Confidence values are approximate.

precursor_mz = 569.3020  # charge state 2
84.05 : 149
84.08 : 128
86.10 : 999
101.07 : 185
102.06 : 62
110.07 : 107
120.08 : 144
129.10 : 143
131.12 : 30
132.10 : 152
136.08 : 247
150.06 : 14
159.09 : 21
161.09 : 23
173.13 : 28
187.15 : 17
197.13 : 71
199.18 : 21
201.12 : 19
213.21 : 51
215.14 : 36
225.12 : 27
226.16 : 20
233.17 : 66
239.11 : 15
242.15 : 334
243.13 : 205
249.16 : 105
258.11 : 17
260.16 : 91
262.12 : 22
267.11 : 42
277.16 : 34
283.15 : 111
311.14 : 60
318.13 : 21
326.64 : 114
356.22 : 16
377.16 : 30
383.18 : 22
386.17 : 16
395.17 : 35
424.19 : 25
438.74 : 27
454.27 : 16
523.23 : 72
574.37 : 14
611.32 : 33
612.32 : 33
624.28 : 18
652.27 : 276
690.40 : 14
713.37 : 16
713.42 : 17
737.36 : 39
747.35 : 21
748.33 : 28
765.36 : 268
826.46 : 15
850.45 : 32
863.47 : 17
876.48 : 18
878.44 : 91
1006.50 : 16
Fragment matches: y1 = 132.10, y2 = 260.16, b2 = 267.11, b3 = 395.17, b4 = 523.23, b4²⁺ = 262.12, b5 = 652.27, b5²⁺ = 326.64, b6 = 765.36, b6²⁺ = 383.18, b7 = 878.44, b8 = 1006.50, y2-H2O = 242.15, y2-NH3 = 243.13, y3-NH3 = 356.22, b3-H2O = 377.16, b5-NH3²⁺ = 318.13, b6-H2O = 747.35, b6-NH3 = 748.33, a2 = 239.11, a5 = 624.28, a6 = 737.36, a7 = 850.45, int(EQ) = 258.11, int(EQQ) = 386.17, imm. E-H2O = 84.05, imm. L/I = 86.10, imm. Q = 101.07, imm. E = 102.06, imm. H = 110.07
Ranked matches: {"HEQQELLQL": "confident"}
Formula: C49H80N14O17 | Calculated mass: 1136.5826 Da | Explained intensity: 68% | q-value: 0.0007 | Observed mass: 1136.589 Da

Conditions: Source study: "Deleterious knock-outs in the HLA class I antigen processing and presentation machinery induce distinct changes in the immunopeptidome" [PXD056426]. Sample organism: Homo sapiens. Sample conditions: strain: HAP1; material: cultured cells; extract: HLA class I immunopeptides (W6/32 immunoprecipitation). These peptides were analyzed without prior protease digestion. The instrument was Q Exactive HF, and the fragmentation method was HCD.